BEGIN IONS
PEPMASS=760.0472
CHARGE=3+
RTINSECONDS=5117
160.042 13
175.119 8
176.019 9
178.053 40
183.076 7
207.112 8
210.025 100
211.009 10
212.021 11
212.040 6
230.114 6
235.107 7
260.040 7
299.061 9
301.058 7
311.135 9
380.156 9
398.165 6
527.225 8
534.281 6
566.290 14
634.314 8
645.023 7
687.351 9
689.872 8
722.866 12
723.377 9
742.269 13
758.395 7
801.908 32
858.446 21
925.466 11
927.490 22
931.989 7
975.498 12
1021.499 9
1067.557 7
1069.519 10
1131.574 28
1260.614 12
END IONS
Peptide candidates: {"EAQSFISAAIEPESGKSNERK": "90%"}
Theoretical neutral mass: 2277.1237 Da | Bond coverage: 9 of 20 | Measured neutral mass: 2277.120 Da
Fragment annotation:
  183.076 b2-H2O
  230.114 SAA internal
  311.135 b3-H2O
  398.165 b4-H2O
  566.290 y10(2+)
  687.351 y12(2+)
  722.866 y13(2+)
  758.395 y14(2+)
  801.908 y15(2+)
  858.446 y16(2+)
  931.989 y17(2+)
  975.498 y18(2+)
  1131.574 y10
  1260.614 y11

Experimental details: Species in the dataset: Homo sapiens and Mus musculus. Proteins were subjected to digestion with trypsin. Instrument = Q Exactive.